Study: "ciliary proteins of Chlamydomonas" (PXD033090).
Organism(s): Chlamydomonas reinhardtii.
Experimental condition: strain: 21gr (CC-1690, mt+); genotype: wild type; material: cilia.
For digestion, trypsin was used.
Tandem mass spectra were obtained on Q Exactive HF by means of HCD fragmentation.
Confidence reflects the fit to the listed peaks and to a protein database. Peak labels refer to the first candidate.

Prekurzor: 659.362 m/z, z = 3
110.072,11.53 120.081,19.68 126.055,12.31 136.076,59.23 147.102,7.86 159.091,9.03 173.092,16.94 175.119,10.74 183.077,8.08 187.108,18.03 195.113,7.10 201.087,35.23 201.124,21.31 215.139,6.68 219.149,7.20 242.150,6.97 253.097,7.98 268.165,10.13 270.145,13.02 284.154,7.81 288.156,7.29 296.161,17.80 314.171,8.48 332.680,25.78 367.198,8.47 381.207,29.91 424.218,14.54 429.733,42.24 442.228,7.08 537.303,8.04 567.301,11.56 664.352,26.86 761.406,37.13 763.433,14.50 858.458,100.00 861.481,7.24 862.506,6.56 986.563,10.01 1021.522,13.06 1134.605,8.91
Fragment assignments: [(858.458, "y8"), (136.076, "imm. Y"), (429.733, "y8^2"), (761.406, "y7"), (201.087, "b2"), (381.207, "y7^2"), (664.352, "y6"), (332.680, "y6^2"), (201.124, "internal-IS"), (296.161, "b3-H2O"), (173.092, "a2"), (424.218, "b5-H2O"), (1021.522, "y9"), (270.145, "internal-STV-H2O"), (567.301, "y5"), (110.072, "imm. H"), (175.119, "y1"), (1134.605, "y10"), (314.171, "b3"), (367.198, "b4-H2O"), (183.077, "b2-H2O"), (537.303, "b6-H2O"), (284.154, "y5^2"), (288.156, "internal-STV"), (195.113, "internal-PP"), (442.228, "b5"), (242.150, "internal-IAG")]
Sequence: EAIAGISTVLYPPPPHTGR (confident)
Mods: none | Elemental formula: C90H142N24O26 | Calculated mass: 1975.0527 Da | Backbone bonds with an ion: 10 of 18 | Protein match: Tyrosine specific protein phosphatases domain-containing protein (CHLRE_07g325724v5, A0A2K3DJD8) | Residues: 837-855 | Organism: Chlamydomonas reinhardtii | Neutral mass: 1975.064 Da | Order not shown by the fragments: E1-A2, A4-G5, I6-V9, P15-G18